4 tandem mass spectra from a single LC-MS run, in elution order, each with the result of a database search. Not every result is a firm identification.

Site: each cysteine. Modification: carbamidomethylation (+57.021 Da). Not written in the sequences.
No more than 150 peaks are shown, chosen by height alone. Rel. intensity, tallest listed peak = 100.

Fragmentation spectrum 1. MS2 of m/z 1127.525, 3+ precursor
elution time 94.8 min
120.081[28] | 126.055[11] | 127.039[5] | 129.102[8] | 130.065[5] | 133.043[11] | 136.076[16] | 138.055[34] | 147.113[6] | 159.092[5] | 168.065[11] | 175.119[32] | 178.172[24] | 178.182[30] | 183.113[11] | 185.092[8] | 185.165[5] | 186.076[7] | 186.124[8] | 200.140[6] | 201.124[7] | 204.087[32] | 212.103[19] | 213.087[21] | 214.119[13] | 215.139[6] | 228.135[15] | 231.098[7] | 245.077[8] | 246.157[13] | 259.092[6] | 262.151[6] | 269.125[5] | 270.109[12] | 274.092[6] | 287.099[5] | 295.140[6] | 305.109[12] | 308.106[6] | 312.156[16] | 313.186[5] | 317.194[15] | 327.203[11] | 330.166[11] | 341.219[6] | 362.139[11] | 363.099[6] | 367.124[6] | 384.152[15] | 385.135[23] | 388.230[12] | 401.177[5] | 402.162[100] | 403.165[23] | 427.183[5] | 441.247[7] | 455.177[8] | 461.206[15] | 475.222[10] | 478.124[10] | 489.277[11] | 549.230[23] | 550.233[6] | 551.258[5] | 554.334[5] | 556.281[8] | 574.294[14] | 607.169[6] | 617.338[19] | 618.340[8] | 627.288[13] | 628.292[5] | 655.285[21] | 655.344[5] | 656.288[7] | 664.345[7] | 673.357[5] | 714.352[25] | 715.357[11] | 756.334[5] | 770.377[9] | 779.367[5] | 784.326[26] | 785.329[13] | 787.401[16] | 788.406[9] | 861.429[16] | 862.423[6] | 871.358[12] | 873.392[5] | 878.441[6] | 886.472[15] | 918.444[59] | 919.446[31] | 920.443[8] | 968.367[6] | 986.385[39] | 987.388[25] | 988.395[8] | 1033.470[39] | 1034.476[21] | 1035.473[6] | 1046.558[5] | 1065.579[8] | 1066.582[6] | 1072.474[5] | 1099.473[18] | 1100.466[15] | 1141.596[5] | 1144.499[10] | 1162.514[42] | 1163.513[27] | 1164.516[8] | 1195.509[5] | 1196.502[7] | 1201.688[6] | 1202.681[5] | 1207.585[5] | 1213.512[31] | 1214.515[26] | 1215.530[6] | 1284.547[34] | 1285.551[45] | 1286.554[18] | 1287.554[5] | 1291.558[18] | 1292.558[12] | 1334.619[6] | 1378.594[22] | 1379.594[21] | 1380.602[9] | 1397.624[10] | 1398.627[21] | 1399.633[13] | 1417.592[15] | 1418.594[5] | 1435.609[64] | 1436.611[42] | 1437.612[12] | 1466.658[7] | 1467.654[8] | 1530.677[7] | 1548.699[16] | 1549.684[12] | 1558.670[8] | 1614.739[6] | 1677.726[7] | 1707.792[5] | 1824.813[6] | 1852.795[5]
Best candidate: VTEMLVNVLNICSDDELGSEEDGFD[-18.0106]GATAAAR
Confidence: 90%
Other candidates: n/a
PTMs: dehydration on D25; Calculated mass: 3379.5184 Da; Matched intensity: 44%; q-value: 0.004; Observed mass: 3379.553 Da
Assigned peaks: 120.08 (F immonium) | 133.04 (C(cam) immonium) | 175.12 (y(1)) | 183.11 (b(2)-18) | 201.12 (b(2)) | 214.12 (int AAA) | 246.16 (y(2)) | 312.16 (b(3)-18) | 313.19 (int VNV) | 317.19 (y(3)) | 327.20 (int LVN) | 330.17 (b(3)) | 341.22 (int LNI) | 362.14 (int TEM) | 363.10 (int CSD) | 388.23 (y(4)) | 441.25 (int NVLN) | 461.21 (b(4)) | 475.22 (int TEML) | 478.12 (int CSDD) | 489.28 (y(5)) | 556.28 (b(5)-18) | 574.29 (b(5)) | 617.34 (y(7)) | 618.34 (y(7) M+1) | 655.34 (b(6)-18) | 673.36 (b(6)) | 714.35 (y(8)) | 715.36 (y(8) M+1) | 770.38 (b(7)-17) | 787.40 (b(7)) | 788.41 (b(7) M+1) | 861.43 (y(9)) | 886.47 (b(8)) | 918.44 (y(10)) | 919.45 (y(10) M+1) | 920.44 (y(10) M+2) | 1033.47 (y(11)) | 1034.48 (y(11) M+1) | 1035.47 (y(11) M+2) | 1144.50 (y(12)-18) | 1162.51 (y(12)) | 1163.51 (y(12) M+1) | 1164.52 (y(12) M+2) | 1291.56 (y(13)) | 1292.56 (y(13) M+1) | 1378.59 (y(14)) | 1379.59 (y(14) M+1) | 1380.60 (y(14) M+2) | 1417.59 (y(15)-18) | 1418.59 (y(15)-18 M+1) | 1435.61 (y(15)) | 1436.61 (y(15) M+1) | 1437.61 (y(15) M+2) | 1530.68 (y(16)-18) | 1548.70 (y(16)) | 1677.73 (y(17))

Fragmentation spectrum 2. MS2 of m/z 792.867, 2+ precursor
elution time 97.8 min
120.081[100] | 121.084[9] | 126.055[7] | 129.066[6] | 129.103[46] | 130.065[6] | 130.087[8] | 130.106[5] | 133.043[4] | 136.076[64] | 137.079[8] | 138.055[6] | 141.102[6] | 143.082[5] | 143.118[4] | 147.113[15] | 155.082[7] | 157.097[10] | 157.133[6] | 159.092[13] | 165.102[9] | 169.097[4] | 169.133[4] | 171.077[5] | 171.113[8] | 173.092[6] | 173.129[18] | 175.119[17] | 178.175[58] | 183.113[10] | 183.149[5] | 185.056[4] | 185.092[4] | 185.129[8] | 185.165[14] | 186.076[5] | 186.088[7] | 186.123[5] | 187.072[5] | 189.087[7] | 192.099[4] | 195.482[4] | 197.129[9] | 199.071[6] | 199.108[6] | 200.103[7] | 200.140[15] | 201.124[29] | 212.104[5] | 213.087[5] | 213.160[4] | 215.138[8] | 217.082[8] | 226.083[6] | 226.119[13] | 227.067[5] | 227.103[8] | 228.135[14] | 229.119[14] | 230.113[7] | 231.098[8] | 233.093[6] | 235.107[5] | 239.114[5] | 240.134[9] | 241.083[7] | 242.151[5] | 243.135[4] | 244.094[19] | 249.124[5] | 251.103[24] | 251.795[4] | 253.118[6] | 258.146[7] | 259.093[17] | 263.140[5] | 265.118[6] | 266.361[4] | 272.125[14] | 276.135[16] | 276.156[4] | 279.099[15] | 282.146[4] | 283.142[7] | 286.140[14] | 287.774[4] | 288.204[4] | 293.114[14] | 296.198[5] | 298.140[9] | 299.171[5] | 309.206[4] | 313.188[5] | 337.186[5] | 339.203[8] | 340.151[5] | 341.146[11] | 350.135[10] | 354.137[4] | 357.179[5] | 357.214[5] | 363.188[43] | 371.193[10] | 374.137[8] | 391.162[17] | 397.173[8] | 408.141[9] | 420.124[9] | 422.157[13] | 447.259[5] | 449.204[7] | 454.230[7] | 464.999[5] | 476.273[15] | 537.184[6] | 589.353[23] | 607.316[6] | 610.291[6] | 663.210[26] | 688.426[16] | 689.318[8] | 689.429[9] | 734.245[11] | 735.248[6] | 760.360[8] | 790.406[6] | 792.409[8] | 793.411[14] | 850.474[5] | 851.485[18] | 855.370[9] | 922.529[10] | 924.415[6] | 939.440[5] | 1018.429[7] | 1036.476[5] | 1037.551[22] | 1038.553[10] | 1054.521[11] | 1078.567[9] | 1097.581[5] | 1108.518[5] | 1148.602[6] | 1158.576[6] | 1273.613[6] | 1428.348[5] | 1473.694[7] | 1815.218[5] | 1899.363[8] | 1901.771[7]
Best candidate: CEFQ[-17.0265]DAYVLLSEK
Confidence: 50%
Other candidates: CEFQ[-17.0265]DAYVLISEK (20%); anything else (30%)
Observed mass: 1583.719 Da
Assigned peaks for the first candidate: 120.08 (F immonium) | 121.08 (F immonium M+1) | 129.10 (y(1)-18) | 130.09 (y(1)-17) | 130.11 (y(1)-18 M+1) | 133.04 (a(1)) | 136.08 (Y immonium) | 137.08 (Y immonium M+1) | 147.11 (y(1)) | 258.15 (y(2)-18) | 276.16 (y(2)) | 350.14 (int DAY) | 363.19 (y(3)) | 374.14 (int FQ[-17.0265]D) | 447.26 (int AYVL) | 449.20 (int DAYV) | 476.27 (y(4)) | 589.35 (y(5)) | 663.21 (b(5)) | 688.43 (y(6)) | 689.43 (y(6) M+1) | 734.25 (b(6)) | 735.25 (b(6) M+1) | 851.49 (y(7)) | 922.53 (y(8)) | 1037.55 (y(9)) | 1038.55 (y(9) M+1)

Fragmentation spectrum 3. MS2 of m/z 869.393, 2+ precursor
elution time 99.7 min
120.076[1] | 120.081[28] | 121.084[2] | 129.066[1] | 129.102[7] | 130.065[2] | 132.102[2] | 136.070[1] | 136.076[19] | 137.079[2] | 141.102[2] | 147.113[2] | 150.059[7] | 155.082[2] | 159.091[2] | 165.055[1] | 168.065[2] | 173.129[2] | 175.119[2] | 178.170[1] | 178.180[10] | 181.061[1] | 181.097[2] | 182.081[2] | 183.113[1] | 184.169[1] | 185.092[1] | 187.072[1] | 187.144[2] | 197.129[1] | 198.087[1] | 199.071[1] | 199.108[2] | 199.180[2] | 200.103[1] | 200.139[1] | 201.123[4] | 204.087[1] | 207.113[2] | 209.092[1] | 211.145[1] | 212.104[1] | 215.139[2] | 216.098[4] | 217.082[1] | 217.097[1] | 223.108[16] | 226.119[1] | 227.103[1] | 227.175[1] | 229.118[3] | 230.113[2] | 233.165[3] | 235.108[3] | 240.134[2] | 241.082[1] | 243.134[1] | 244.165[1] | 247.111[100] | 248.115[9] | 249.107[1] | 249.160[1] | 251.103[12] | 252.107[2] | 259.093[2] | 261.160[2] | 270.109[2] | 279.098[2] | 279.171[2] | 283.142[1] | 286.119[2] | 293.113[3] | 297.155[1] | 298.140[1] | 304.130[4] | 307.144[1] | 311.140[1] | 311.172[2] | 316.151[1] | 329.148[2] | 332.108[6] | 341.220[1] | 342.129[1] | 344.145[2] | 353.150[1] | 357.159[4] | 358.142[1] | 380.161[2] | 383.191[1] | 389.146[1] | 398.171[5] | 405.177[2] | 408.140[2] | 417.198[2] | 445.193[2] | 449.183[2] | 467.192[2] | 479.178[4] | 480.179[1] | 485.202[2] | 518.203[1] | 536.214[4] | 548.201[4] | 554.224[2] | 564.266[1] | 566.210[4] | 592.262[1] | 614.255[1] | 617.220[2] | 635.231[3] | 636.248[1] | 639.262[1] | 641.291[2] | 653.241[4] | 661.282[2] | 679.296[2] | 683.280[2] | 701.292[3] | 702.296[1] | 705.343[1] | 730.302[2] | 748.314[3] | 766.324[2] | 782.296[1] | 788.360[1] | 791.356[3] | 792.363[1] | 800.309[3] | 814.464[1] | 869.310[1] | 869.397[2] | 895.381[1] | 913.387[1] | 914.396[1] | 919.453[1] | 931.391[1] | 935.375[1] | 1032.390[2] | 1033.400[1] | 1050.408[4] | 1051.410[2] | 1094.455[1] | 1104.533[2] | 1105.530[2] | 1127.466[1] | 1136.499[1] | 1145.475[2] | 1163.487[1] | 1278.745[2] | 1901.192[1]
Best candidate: SYFSSFTDDIISQPM
Confidence: 90%
Other candidates: n/a
PTMs: none; Calculated mass: 1736.7604 Da; Matched intensity: 60%; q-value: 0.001; Observed mass: 1736.771 Da
Assigned peaks: 120.08 (F immonium) | 121.08 (F immonium M+1) | 136.08 (Y immonium) | 137.08 (Y immonium M+1) | 150.06 (y(1)) | 173.13 (int IS-28) | 183.11 (int IS-18) | 198.09 (int SQ-18) | 199.07 (int TD-18) | 199.18 (int II-28) | 201.12 (int IS) | 207.11 (int FS-28) | 216.10 (int SQ) | 217.08 (int TD) | 217.10 (int FS-18) | 223.11 (a(2)) | 226.12 (int QP) | 227.18 (int II) | 229.12 (int DI) | 235.11 (int FS) | 247.11 (y(2)) | 248.12 (y(2) M+1) | 251.10 (b(2)) | 252.11 (b(2) M+1) | 283.14 (int YF-28) | 311.14 (int YF) | 332.11 (int TDD) | 344.15 (int DDI) | 357.16 (y(3)-18) | 358.14 (y(3)-17) | 380.16 (b(3)-18) | 398.17 (b(3)) | 445.19 (int TDDI) | 467.19 (b(4)-18) | 479.18 (int FTDD) | 480.18 (int FTDD M+1) | 485.20 (b(4)) | 554.22 (b(5)-18) | 701.29 (b(6)-18) | 702.30 (b(6)-18 M+1) | 935.38 (b(8)) | 1032.39 (b(9)-18) | 1033.40 (b(9)-18 M+1) | 1050.41 (b(9)) | 1051.41 (b(9) M+1) | 1145.48 (b(10)-18) | 1163.49 (b(10))

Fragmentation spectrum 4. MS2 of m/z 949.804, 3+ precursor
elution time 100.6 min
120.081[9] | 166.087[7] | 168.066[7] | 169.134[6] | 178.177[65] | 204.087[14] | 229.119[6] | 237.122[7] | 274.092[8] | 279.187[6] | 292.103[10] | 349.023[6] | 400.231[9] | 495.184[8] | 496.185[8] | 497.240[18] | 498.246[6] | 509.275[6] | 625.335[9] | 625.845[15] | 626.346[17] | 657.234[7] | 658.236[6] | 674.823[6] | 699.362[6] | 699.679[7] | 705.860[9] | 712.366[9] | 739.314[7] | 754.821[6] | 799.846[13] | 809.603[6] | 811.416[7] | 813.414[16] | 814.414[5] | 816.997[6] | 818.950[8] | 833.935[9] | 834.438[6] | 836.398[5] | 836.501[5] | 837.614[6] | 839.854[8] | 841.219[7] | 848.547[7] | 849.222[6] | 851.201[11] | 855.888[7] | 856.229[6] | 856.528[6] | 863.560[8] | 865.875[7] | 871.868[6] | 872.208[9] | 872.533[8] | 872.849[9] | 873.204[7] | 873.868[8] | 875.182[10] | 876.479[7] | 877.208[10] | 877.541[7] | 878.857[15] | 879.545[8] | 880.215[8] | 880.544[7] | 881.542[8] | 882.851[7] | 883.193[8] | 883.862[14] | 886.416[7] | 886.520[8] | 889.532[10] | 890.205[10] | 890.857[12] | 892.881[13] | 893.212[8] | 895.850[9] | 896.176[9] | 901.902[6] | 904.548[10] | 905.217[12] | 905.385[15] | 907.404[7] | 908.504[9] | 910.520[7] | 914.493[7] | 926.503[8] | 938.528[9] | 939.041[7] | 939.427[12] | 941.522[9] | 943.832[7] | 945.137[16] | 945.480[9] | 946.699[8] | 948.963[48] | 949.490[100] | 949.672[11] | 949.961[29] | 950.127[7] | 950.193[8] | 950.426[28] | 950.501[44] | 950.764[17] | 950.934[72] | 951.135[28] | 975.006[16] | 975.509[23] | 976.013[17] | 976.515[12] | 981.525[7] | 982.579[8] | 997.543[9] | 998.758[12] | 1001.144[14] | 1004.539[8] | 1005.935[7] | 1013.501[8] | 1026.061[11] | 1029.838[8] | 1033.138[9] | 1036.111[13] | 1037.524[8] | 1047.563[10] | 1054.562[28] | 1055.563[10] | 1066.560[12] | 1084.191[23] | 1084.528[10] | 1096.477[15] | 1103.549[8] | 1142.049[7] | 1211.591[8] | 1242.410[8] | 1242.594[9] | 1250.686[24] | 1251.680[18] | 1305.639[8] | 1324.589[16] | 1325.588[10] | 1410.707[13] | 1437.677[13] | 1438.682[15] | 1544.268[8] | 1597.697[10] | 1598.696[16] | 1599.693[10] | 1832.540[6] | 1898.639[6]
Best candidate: MFMSELSGNVIDICPVGALTSKPYAF
Confidence: 99%
Other candidates: n/a
PTMs: only the fixed ones; Calculated mass: 2846.3693 Da; Matched intensity: 20%; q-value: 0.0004; Taxon: Mus musculus; Observed mass: 2846.390 Da
Assigned peaks: 120.08 (F immonium) | 166.09 (y(1)) | 237.12 (y(2)) | 497.24 (y(4)) | 498.25 (y(4) M+1) | 625.34 (y(5)) | 625.85 (y(12)^2) | 626.35 (y(12)^2 M+1) | 705.86 (y(13)^2) | 712.37 (y(6)) | 739.31 (b(6)) | 813.41 (y(7)) | 814.41 (y(7) M+1) | 926.50 (y(8)) | 997.54 (y(9)) | 1037.52 (y(10)-17) | 1054.56 (y(10)) | 1055.56 (y(10) M+1) | 1096.48 (b(10)) | 1250.69 (y(12)) | 1251.68 (y(12) M+1) | 1324.59 (b(12)) | 1325.59 (b(12) M+1) | 1410.71 (y(13)) | 1437.68 (b(13)) | 1438.68 (b(13) M+1) | 1597.70 (b(14)) | 1598.70 (b(14) M+1) | 1599.69 (b(14) M+2)

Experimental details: Recorded for this sample: organism: Mus musculus; material: brain; treatment: hexosaminidase. The enzyme used for digestion was trypsin. Which instrument and fragmentation? Orbitrap Fusion Lumos and HCD.